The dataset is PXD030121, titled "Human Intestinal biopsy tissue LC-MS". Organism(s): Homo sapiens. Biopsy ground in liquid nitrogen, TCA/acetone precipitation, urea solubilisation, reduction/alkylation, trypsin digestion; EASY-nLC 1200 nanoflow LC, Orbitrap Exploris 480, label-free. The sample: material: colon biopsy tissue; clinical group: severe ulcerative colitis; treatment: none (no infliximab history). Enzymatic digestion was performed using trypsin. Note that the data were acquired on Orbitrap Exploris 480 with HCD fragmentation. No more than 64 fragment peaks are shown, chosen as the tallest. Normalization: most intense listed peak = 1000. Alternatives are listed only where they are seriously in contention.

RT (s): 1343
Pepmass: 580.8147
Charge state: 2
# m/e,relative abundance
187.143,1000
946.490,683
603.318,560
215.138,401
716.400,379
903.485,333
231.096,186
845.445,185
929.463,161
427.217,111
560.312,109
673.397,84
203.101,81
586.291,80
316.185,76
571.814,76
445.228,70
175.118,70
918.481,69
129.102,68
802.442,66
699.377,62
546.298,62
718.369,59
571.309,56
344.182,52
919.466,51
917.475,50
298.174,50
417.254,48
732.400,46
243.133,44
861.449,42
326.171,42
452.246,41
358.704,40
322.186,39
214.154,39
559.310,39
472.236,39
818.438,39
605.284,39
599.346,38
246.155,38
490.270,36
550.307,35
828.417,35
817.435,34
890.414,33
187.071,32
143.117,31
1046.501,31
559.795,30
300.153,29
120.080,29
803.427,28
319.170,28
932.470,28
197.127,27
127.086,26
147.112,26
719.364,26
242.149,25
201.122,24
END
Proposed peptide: TITELGEK(carb)AR
How sure: 90%
Modified residues: carbamylation on K8
Explained intensity: 72%
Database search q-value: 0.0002
Protein: Dihydrolipoyllysine-residue succinyltransferase component of 2-oxoglutarate dehydrogenase complex, mitochondrial (DLST, P36957)
Protein's organism: Homo sapiens
Observed mass: 1159.615 Da
Explained peaks: a2 (187.143) | y8 (946.490) | y5 (603.318) | b2 (215.138) | y6 (716.400) | internal TE (231.096) | y7 (845.445) | y8-NH3 (929.463) | b4-H2O (427.217) | internal TE-CO (203.101) | y5-NH3 (586.291) | b3 (316.185) | prec-H2O++ (571.814) | b4 (445.228) | y1 (175.118) | y6-NH3 (699.377) | y4 (546.298) | internal ITE (344.182) | b3-H2O (298.174) | y3 (417.254) | internal EL (243.133) | internal ITE-H2O (326.171) | y6++ (358.704) | y2 (246.155) | y7-NH3 (828.417) | internal GE (187.071) | internal ELG (300.153) | b2-H2O (197.127)